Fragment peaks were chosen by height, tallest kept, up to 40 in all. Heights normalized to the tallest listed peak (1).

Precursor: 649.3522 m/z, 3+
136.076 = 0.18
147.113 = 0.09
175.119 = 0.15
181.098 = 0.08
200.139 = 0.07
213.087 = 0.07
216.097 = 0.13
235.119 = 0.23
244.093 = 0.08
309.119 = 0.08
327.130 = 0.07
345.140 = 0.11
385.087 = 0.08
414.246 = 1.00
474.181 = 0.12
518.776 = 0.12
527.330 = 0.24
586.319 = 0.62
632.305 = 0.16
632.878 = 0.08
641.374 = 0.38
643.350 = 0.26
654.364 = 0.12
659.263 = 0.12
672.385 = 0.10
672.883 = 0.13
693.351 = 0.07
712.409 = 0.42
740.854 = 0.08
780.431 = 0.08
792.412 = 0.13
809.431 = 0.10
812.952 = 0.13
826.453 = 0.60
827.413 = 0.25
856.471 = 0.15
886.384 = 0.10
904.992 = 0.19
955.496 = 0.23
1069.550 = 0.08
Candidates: {"HPSPELSRLISAHSSLSK": 0.60, "none of these": 0.40}
Observed mass: 1945.035 Da
Identified fragments: y1 (147.113), b2 (235.119), prec-H2O+++ (643.350), y15++ (812.952), y16++ (856.471), y17++ (904.992)

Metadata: Species of origin: Mus musculus. Experimental condition: strain: NRAS-mutated mouse melanoma cells; material: cultured melanoma cells; medium: HAM F-12 with 10% fetal bovine serum; extract: anti-ARAF immunoprecipitation, on-bead tryptic digest. Proteins were proteolysed with trypsin. The spectra come from Q Exactive HF-X, and fragmentation was by HCD.